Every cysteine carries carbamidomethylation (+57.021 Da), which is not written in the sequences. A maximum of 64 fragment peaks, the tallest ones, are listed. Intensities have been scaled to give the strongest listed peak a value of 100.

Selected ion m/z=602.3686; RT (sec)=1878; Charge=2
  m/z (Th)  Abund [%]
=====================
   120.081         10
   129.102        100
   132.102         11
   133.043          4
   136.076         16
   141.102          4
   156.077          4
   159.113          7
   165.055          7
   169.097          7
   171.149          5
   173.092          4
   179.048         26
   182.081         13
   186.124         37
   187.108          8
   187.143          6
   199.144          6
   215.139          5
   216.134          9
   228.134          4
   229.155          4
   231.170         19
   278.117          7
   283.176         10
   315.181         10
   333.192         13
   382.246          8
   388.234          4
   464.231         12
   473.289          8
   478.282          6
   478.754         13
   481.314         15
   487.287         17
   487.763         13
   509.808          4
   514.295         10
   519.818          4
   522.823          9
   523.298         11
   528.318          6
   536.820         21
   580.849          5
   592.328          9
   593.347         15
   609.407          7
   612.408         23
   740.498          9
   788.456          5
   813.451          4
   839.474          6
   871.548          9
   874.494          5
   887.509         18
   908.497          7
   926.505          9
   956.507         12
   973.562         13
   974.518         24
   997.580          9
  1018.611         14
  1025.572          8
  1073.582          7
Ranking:
* GKFMKPGKVVL (almost certain)
Modifications: none; Chemical formula: C57H98N14O12S; Precursor error: +1.4 ppm; Matched intensity: 38%; Bond coverage: 7 of 10; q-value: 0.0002; Protein: Large ribosomal subunit protein eL27 (RPL27, P61353); Residues: 2-12; Organism: Homo sapiens; Precursor neutral mass: 1202.723 Da
Assignments: 132.102 y1; 231.170 y2; 612.408 y6; 740.498 y7; 871.548 y8; 1018.611 y9; 509.808 y9 2+; 186.124 b2; 333.192 b3; 464.231 b4; 592.328 b5; 874.494 b8; 973.562 b9; 487.287 b9 2+; 536.820 b10 2+; 169.097 b2-NH3; 315.181 b3-H2O; 478.282 b9-H2O 2+; 283.176 KPG internal; 382.246 PGKV internal; 481.314 PGKVV internal; 120.081 immonium F

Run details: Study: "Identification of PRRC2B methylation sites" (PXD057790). Sample organism: Homo sapiens. The sample: strain: HEK 293T; extract: chymotrypsin digest. The protein sample was treated with chymotrypsin for digestion. Data were collected with HCD fragmentation on Q Exactive.